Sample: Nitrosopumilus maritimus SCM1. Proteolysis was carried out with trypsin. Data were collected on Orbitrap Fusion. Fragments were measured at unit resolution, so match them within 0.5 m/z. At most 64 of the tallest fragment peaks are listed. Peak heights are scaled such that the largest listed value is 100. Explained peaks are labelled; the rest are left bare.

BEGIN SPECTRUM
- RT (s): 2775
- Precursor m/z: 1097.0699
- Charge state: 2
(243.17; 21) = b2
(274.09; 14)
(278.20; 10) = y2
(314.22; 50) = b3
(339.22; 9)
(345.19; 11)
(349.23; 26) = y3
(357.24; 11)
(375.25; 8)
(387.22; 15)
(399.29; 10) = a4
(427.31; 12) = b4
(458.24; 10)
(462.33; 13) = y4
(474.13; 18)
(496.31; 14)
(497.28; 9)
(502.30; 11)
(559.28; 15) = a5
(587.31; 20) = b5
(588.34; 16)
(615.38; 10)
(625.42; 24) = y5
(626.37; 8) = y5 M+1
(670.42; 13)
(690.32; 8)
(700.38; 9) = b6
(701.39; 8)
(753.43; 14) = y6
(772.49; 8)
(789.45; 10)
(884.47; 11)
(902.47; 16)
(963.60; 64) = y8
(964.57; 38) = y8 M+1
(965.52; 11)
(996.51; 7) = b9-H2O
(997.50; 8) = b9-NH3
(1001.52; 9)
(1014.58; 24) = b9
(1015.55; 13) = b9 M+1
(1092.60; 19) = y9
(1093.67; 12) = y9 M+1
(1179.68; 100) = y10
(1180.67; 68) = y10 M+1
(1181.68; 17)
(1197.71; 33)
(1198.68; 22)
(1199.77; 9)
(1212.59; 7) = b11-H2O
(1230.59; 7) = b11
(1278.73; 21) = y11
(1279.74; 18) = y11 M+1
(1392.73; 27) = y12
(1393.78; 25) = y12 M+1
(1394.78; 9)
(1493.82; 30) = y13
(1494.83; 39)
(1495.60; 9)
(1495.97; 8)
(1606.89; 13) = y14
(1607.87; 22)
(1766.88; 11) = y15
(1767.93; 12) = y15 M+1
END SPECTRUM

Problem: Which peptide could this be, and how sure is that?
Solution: LEALC[Carbamidomethyl]LTNVSEPIQYIAMK
Chance of being right: 0.99